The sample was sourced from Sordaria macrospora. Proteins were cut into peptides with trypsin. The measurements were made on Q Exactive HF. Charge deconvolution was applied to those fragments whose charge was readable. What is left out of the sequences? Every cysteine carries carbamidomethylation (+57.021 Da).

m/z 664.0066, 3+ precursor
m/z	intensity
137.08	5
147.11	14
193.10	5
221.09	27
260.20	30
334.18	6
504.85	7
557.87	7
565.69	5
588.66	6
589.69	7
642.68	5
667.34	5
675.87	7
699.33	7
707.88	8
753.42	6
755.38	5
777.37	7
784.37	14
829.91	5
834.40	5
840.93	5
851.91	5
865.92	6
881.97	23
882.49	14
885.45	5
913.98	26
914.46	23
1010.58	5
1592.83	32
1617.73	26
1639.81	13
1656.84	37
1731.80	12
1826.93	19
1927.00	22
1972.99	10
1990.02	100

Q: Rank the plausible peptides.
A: YGLNQM(+15.99)KEEKENHILK (near certain, 99%)

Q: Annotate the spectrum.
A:
y1+: 147.11
a2+: 193.10
b2+: 221.09
y2+: 260.20
b3+: 334.18
p-CH4SO+++: 642.68
y11-CH4SO++: 675.87
y11++: 707.88
y6+: 753.42
b14++: 865.92
y15++: 913.98
y13-CH4SO+: 1592.83
b13+: 1617.73
y13-NH3+: 1639.81
y13+: 1656.84
y15+: 1826.93
p+: 1990.02

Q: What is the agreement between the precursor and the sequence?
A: The error is -0.5 ppm relative to the theoretical m/z of 664.0069.

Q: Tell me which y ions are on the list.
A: y1, y2, y6, y11, y13 and y15.

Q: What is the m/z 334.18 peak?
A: The peak at m/z 334.18 belongs to b3+, i.e. the first 3 residues (YGL), charge 1+.

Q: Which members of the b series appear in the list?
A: b2, b3, b13 and b14.